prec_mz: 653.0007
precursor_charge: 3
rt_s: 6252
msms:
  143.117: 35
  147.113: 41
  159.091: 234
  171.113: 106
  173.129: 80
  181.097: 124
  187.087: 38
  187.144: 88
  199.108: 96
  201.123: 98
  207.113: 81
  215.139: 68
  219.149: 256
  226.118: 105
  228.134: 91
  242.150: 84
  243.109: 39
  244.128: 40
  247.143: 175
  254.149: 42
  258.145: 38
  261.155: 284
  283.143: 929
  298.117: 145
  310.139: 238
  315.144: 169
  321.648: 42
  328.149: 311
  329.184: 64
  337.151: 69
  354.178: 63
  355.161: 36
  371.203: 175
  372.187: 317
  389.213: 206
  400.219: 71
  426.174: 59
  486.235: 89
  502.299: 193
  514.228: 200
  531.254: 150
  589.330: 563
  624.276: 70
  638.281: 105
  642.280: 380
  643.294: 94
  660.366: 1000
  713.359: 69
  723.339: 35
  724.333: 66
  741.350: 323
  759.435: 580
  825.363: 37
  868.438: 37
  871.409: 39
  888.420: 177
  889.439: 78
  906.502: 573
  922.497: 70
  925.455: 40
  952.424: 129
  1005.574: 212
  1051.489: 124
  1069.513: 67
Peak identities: int(VA-28) = 143.117 | y1 = 147.113 | imm. W = 159.091 | int(VA) = 171.113 | int(SL-28) = 173.129 | int(PT-18) = 181.097 | int(PT) = 199.108 | int(SL) = 201.123 | int(VF-28) = 219.149 | int(QV) = 228.134 | int(LQ) = 242.150 | int(QN) = 243.109 | y2-17 = 244.128 | int(VF) = 247.143 | int(VAS) = 258.145 | y2 = 261.155 | a2 = 283.143 | int(PTE-18) = 310.139 | int(WQ) = 315.144 | int(PTE) = 328.149 | int(SLQ) = 329.184 | y3-18 = 371.203 | y3-17 = 372.187 | y3 = 389.213 | int(ASLQ) = 400.219 | y4 = 502.299 | int(PTEW) = 514.228 | y5 = 589.330 | b5 = 638.281 | y6 = 660.366 | y7 = 759.435 | y8 = 906.502 | b7 = 952.424 | y9 = 1005.574 | b8 = 1051.489
Proposed peptide: FYPTEWQVFVASLQNK 99%
Mods: none | Elemental formula: C94H133N21O25 | Calculated monoisotopic mass: 1955.9781 Da | Precursor error: +1.1 ppm | Bond coverage: 10 of 15 | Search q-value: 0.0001 | From protein: Nucleolar protein 16 (Nop16, Q1RP77) | Residues: 158-173 | Protein's organism: Rattus norvegicus | Precursor neutral mass: 1955.980 Da | Order not fixed by the main ion series: F1-E5, W6-Q7

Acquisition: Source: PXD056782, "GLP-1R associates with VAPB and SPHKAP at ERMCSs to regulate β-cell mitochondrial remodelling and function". Organism(s): Rattus norvegicus. Sample details: material: beta cell line (insulinoma cells); extract: anti-FLAG co-immunoprecipitate, on-bead tryptic digest. Digested with trypsin. Data were collected with HCD fragmentation on Q Exactive.